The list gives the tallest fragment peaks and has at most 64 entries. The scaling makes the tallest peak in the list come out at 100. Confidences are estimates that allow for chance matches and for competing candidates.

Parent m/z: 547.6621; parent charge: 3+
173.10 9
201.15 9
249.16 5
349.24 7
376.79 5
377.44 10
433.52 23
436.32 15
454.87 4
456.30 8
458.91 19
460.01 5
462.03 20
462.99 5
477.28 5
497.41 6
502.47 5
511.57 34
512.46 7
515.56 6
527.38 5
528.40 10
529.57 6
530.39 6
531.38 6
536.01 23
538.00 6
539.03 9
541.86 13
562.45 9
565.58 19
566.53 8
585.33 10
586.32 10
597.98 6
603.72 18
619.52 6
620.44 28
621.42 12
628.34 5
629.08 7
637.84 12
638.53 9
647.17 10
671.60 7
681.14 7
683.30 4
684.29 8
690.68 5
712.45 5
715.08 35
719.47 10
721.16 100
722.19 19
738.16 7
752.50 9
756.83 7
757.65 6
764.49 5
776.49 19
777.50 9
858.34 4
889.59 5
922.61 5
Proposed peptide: TVVRPAQLGVALSTTK 0.99
Modified residues: none
Molecular formula: C72H129N21O22
Monoisotopic mass: 1639.9621 Da
Precursor mass error: +1.4 ppm
Backbone bonds with an ion: 9 of 15
From protein: Bifunctional short chain isoprenyl diphosphate synthase (H641_06438, U1FAX8)
Position in protein: 213-228
Cleavage: one end was not made by the enzyme
Stretches of unproven order: T1-V2, P5-Q7, A11-L12, T14-K16
Peak assignments:
173.10 9 a2
201.15 9 b2
249.16 5 unknown
349.24 7 y3
376.79 5 b7^2+
377.44 10 unknown
433.52 23 b8^2+
436.32 15 y4
454.87 4 unknown
456.30 8 b4
458.91 19 unknown
460.01 5 unknown
462.03 20 b9^2+
462.99 5 unknown
477.28 5 unknown
497.41 6 unknown
502.47 5 unknown
511.57 34 b10^2+
512.46 7 unknown
515.56 6 unknown
527.38 5 unknown
528.40 10 unknown
529.57 6 unknown
530.39 6 unknown
531.38 6 y5-H2O
536.01 23 y11-H2O^2+
538.00 6 unknown
539.03 9 unknown
541.86 13 p-H2O^3+
562.45 9 unknown
565.58 19 unknown
566.53 8 unknown
585.33 10 unknown
586.32 10 unknown
597.98 6 unknown
603.72 18 b12^2+
619.52 6 unknown
620.44 28 y6
621.42 12 y6 iso1
628.34 5 unknown
629.08 7 unknown
637.84 12 unknown
638.53 9 unknown
647.17 10 b13^2+
671.60 7 y13^2+
681.14 7 unknown
683.30 4 unknown
684.29 8 unknown
690.68 5 unknown
712.45 5 unknown
715.08 35 unknown
719.47 10 y7
721.16 100 y14^2+
722.19 19 unknown
738.16 7 unknown
752.50 9 b7
756.83 7 unknown
757.65 6 unknown
764.49 5 unknown
776.49 19 y8
777.50 9 y8 iso1
858.34 4 unknown
889.59 5 y9
922.61 5 b9

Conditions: The sample derives from Cutibacterium granulosum DSM 20700. Proteolysis: trypsin. Spectra were acquired by CID fragmentation; the instrument was Orbitrap Fusion Lumos. Low-resolution MS/MS; allow 0.5 m/z on fragment masses.